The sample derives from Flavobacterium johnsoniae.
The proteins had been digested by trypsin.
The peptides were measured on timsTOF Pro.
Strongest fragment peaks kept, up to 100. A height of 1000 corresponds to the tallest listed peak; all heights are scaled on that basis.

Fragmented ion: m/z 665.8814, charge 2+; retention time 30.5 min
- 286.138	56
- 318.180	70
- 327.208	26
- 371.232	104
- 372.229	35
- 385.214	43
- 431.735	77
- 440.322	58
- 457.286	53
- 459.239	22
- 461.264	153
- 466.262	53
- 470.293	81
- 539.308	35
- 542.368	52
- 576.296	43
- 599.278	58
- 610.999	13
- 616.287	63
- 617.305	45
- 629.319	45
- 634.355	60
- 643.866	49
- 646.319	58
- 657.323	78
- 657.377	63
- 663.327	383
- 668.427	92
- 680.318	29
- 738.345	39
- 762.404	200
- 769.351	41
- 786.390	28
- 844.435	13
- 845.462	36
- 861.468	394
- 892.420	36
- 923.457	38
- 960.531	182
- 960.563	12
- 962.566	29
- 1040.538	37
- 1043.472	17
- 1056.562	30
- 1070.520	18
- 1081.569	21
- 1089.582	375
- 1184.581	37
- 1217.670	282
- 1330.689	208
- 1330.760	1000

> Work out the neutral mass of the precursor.
1329.748 Da; that is (m/z − 1.00728) times 2.

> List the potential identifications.
LKEVVVSDSNLK, 99%

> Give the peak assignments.
- b3, 371.232
- y4, 461.264
- b4, 470.293
- y5, 576.296
- p-NH3++, 657.377
- y6, 663.327
- b6, 668.427
- y7, 762.404
- y8-NH3, 844.435
- y8, 861.468
- y9, 960.531
- y10, 1089.582
- y11, 1217.670
- p, 1330.760

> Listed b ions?
b3, b4 and b6.

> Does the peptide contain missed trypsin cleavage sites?
Missed sites: 1, after K2.

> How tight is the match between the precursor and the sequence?
Calculated m/z 665.8825 implies an error of -1.6 ppm.

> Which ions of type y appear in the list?
y4, y5, y6, y7, y8, y9, y10 and y11.